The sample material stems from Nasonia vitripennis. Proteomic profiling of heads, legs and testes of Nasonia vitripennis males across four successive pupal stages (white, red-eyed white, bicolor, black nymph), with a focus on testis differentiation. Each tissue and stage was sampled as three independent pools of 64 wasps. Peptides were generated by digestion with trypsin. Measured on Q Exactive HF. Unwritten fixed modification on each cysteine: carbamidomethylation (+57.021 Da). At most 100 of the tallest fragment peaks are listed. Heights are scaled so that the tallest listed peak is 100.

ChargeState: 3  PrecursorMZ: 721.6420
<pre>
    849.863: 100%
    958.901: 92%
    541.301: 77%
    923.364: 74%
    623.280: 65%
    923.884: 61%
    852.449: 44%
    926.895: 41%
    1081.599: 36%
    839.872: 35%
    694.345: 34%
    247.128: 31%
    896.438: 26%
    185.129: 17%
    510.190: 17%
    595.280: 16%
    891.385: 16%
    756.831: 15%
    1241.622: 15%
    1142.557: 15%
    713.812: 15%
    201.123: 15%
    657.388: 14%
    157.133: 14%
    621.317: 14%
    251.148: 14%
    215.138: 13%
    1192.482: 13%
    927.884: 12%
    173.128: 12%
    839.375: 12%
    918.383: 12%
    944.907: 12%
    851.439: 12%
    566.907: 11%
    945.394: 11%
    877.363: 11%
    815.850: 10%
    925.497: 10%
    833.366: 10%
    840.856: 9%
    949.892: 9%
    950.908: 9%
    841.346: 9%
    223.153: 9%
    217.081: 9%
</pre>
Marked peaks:
y2 +LD	247.128
b2 +TD	217.081
b13++	756.831
b15++ +EG	849.863
b17++ +M[+15.9949]A	958.901
b15-H2O++	840.856
b15-NH3++	841.346
b17-H2O++	949.892
Interpretation: TDTINHKKDNDDDEGM[+15.9949]ALD
Confidence: 0.90
Alternatives: none close
PTMs: oxidation on M16
Chemical formula: C85H135N25O39S
Theoretical neutral mass: 2161.9070 Da
Mass error: -1.3 ppm
Intensity explained: 24%
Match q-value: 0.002
Observed mass: 2161.904 Da